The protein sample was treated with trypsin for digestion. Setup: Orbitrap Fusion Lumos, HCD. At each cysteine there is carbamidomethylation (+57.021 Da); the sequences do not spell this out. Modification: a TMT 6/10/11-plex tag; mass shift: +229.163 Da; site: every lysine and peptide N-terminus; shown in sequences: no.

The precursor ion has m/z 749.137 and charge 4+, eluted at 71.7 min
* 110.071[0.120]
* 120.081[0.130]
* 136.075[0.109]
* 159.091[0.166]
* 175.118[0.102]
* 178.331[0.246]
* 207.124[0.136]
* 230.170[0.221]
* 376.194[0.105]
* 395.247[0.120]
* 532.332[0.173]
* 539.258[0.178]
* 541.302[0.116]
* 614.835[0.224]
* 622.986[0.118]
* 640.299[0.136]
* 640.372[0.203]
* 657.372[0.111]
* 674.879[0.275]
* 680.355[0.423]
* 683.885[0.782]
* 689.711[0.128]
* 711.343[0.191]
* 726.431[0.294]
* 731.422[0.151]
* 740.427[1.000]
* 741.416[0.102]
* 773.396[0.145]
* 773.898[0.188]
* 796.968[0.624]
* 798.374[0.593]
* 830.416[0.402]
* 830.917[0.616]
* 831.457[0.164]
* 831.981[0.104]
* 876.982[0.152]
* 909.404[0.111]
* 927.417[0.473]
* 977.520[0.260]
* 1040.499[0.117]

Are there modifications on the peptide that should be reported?
Negative.

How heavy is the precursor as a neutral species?
The neutral mass is 2992.519 Da, from (m/z − 1.00728) × 4.

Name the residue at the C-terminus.
Arginine, R.

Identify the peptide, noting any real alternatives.
AIEKYSESLLCSNLESATYSNR
Confidence: secure

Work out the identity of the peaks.
immonium Y = 136.075, y1 = 175.118, whole tag = 230.170, y3 = 376.194, b5^2 = 532.332, y4 = 539.258, y5 = 640.299, b7^2 = 640.372, b8-H2O^2 = 674.879, b8^2 = 683.885, y6 = 711.343, b9-H2O^2 = 731.422, b9^2 = 740.427, b10^2 = 796.968, y7 = 798.374, b11^2 = 876.982, y8-H2O = 909.404, y8 = 927.417, b13^2 = 977.520, y9 = 1040.499

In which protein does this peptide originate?
Mitochondrial import receptor subunit TOM34 (TOMM34, Q15785), residues 212 to 233.

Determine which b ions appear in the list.
b5, b7, b8, b9, b10, b11 and b13.

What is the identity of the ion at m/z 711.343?
For m/z 711.343, the assignment is y6: the last 6 residues (ATYSNR), charge 1+.